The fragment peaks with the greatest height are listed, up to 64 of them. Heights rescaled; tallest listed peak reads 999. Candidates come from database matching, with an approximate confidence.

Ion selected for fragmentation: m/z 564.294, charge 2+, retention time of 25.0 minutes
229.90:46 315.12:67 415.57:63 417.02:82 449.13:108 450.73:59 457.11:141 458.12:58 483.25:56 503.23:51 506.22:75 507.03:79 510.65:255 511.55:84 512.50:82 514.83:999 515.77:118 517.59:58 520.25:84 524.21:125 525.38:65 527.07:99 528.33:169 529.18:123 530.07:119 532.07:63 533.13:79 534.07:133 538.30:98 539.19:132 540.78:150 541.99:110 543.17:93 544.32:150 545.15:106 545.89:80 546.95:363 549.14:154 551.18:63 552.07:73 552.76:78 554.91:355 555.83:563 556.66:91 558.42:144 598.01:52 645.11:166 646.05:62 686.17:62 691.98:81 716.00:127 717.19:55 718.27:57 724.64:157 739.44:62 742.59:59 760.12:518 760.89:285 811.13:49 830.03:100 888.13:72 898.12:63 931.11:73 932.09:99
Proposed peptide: VPTNADINAGR (0.99)
Modified residues: none
Calculated mass: 1126.5731 Da
Share of listed intensity explained: 25%
Bond coverage: 6 of 10
Order taken from the database: P2-T3, N8-R11
Ion assignments: 417.02 y4, 645.11 y6, 716.00 y7, 830.03 y8, 415.57 y8²⁺, 514.83 y10²⁺, 483.25 b5, 598.01 b6, 554.91 p-H2O²⁺, 646.05 y6 isotope, 717.19 y7 isotope

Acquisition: Proteins were subjected to digestion with trypsin. Fragmentation | CID. Fragments were measured at unit resolution, so match them within 0.5 m/z.